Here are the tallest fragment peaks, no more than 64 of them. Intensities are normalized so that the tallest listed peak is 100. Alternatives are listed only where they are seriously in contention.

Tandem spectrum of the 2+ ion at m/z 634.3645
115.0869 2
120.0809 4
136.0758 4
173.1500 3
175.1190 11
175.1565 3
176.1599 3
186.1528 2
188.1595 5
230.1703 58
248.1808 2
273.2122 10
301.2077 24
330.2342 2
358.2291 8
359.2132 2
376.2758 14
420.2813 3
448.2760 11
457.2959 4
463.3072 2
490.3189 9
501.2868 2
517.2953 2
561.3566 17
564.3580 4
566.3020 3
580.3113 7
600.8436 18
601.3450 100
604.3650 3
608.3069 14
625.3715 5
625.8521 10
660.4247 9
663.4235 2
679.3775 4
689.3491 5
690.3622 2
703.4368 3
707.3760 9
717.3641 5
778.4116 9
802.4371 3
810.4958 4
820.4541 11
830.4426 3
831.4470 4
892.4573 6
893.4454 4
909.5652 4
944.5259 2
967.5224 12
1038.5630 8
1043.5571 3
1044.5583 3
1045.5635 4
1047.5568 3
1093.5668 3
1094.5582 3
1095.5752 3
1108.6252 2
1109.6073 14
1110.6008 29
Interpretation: (+229.16)-AFC(+57.02)VANK(+229.16)
Conf.: very high, 99%
Chemical formula: C51[13C]8H96N12[15N]2O14S
Theoretical neutral mass: 1266.7160 Da
Explained intensity: 44%
Cleavages seen: 6 of 6
Measured neutral mass: 1266.714 Da
Order not fixed by the main ion series: none
Ion assignments:
115.0869 2 unassigned
120.0809 4 immonium F
136.0758 4 unassigned
173.1500 3 unassigned
175.1190 11 unassigned
175.1565 3 unassigned
176.1599 3 unassigned
186.1528 2 unassigned
188.1595 5 unassigned
230.1703 58 tag ion
248.1808 2 unassigned
273.2122 10 a1
301.2077 24 b1
330.2342 2 unassigned
358.2291 8 unassigned
359.2132 2 unassigned
376.2758 14 y1
420.2813 3 a2
448.2760 11 b2
457.2959 4 unassigned
463.3072 2 unassigned
490.3189 9 y2
501.2868 2 unassigned
517.2953 2 unassigned
561.3566 17 y3
564.3580 4 unassigned
566.3020 3 unassigned
580.3113 7 a3
600.8436 18 unassigned
601.3450 100 unassigned
604.3650 3 unassigned
608.3069 14 b3
625.3715 5 unassigned
625.8521 10 precursor-NH3^2
660.4247 9 y4
663.4235 2 unassigned
679.3775 4 a4
689.3491 5 unassigned
690.3622 2 unassigned
703.4368 3 unassigned
707.3760 9 b4
717.3641 5 unassigned
778.4116 9 b5
802.4371 3 unassigned
810.4958 4 unassigned
820.4541 11 y5
830.4426 3 unassigned
831.4470 4 unassigned
892.4573 6 b6
893.4454 4 unassigned
909.5652 4 unassigned
944.5259 2 unassigned
967.5224 12 y6
1038.5630 8 unassigned
1043.5571 3 unassigned
1044.5583 3 unassigned
1045.5635 4 unassigned
1047.5568 3 unassigned
1093.5668 3 unassigned
1094.5582 3 unassigned
1095.5752 3 unassigned
1108.6252 2 unassigned
1109.6073 14 unassigned
1110.6008 29 unassigned

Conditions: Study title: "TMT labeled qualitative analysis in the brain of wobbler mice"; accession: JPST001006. This one is from Mus musculus. The sample: material: brain; tmt mix: wobbler and wild type; fraction: 5. For digestion, trypsin was used. The data come from Q Exactive.